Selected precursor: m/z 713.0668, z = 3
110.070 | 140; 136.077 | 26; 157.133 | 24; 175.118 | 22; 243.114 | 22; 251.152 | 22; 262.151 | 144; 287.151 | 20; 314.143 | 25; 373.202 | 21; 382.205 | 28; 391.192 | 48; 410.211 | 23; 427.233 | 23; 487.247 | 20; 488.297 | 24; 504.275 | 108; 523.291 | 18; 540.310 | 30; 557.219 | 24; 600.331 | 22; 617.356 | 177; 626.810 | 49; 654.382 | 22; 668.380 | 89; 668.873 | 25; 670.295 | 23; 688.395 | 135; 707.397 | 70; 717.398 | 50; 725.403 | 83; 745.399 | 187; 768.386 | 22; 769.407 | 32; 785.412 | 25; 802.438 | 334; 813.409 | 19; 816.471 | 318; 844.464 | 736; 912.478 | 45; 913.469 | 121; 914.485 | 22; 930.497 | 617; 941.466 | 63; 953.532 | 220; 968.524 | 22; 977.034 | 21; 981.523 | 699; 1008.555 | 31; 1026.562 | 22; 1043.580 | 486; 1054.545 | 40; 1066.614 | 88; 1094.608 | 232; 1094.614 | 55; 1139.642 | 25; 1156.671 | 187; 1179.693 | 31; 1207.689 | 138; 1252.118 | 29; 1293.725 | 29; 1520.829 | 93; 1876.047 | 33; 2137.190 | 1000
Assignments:
175.118 y1
262.151 y2
391.192 y3
504.275 y4
617.356 y5
688.395 y6
802.438 y7
930.497 y8
1043.580 y9
1156.671 y10
1293.725 y11
977.034 y16++
488.297 b4
745.399 b6
373.202 b6++
844.464 b7
981.523 b8
1094.608 b9
1207.689 b10
668.380 b11++
725.403 b12++
1520.829 b13
1876.047 b16
487.247 y4-NH3
600.331 y5-NH3
785.412 y7-NH3
912.478 y8-H2O
913.469 y8-NH3
1026.562 y9-NH3
1139.642 y10-NH3
968.524 y16-NH3++
157.133 a2
717.398 a6
816.471 a7
953.532 a8
1066.614 a9
1179.693 a10
707.397 prec-NH3+++
2137.190 prec
251.152 HL internal
314.143 QNA internal
110.070 imm H
Possible sequences: {"AIFREQVHLIQNAIIESR": 0.99}
Modified residues: none
Calculated mass: 2136.1804 Da
Error: -0.8 ppm
Backbone bonds with an ion: 14 of 17
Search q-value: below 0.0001
Stretches of unproven order: A1-I2, F3-R4, E5-Q6

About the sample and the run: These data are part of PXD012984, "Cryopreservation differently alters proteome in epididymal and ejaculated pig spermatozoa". The sample was taken from Sus scrofa domesticus. Conditions of this sample: material: spermatozoa. The proteins had been digested by trypsin. Measured on TripleTOF 5600.